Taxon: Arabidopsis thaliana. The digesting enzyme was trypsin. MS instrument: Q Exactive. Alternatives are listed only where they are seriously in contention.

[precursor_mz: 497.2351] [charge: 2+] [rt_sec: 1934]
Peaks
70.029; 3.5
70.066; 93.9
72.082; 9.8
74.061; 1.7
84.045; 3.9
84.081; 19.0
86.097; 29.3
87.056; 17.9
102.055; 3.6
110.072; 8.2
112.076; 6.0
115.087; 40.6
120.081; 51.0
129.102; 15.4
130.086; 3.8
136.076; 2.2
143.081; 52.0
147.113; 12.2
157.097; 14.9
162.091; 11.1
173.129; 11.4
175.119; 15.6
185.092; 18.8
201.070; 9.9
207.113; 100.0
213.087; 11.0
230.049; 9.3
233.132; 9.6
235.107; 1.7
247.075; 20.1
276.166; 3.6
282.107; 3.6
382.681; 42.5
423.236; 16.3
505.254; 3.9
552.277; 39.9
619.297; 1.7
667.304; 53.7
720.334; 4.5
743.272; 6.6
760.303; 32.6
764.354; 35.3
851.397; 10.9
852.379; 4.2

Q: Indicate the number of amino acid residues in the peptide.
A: The peptide has 9 residues.

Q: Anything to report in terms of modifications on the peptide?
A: No.

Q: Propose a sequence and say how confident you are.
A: AASPDEFTR
Estimated confidence: near certain
Could also be: nothing close

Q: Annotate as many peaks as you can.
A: 175.12 [y1], 276.17 [y2], 423.24 [y3], 552.28 [y4], 667.30 [y5], 764.35 [y6], 382.68 [y6^2+], 851.40 [y7], 143.08 [b2], 115.09 [a2], 157.10 [int(SP-CO)], 185.09 [int(SP)], 213.09 [int(PD)], 70.07 [imm P], 74.06 [imm T], 84.05 [imm E-H2O], 102.06 [imm E], 120.08 [imm F]